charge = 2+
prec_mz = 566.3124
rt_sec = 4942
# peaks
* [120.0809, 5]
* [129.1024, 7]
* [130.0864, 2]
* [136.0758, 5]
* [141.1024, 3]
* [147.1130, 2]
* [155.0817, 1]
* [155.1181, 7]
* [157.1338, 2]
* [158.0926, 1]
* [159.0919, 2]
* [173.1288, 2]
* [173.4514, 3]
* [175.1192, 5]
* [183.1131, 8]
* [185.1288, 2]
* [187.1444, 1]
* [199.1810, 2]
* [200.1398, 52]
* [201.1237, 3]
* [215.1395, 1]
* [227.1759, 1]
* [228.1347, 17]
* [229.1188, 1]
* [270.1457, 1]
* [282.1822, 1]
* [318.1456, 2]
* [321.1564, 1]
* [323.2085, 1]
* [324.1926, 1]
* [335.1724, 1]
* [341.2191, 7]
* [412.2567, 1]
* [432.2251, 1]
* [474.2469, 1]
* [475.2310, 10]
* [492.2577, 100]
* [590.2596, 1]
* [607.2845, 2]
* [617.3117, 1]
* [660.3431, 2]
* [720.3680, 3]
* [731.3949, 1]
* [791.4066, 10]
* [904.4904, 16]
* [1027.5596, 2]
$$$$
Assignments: y1 at 175.1192, y4 at 492.2577, y5 at 607.2845, y6 at 720.3680, y7 at 791.4066, y8 at 904.4904, b2 at 228.1347, b3 at 341.2191, b4 at 412.2567, y1-NH3 at 158.0926, y2-NH3 at 321.1564, y4-H2O at 474.2469, y4-NH3 at 475.2310, y5-NH3 at 590.2596, b3-H2O at 323.2085, b3-NH3 at 324.1926, a2 at 200.1398, int PG at 155.0817, int LA-CO at 157.1338, int LA at 185.1288, int IL-CO at 199.1810, int LD-CO at 201.1237, int IL at 227.1759, int LD at 229.1188, int PGY at 318.1456, Y immonium at 136.0758
Match: NILALDPGYR
How sure: near certain
Chemical formula: C51H82N14O15
Precursor mass error: +1.6 ppm
Explained intensity: 82%
Precursor neutral mass: 1130.610 Da

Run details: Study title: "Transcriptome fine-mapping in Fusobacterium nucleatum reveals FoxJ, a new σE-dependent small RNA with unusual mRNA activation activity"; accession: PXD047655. organism=Fusobacterium nucleatum subsp. nucleatum ATCC 23726. Recorded for this sample: strain: ATCC 23726; material: cells; genome: NZ_CP028109.1. Cleavage enzyme: trypsin. Mass spectrometer: Orbitrap Fusion. Fragmentation method: HCD.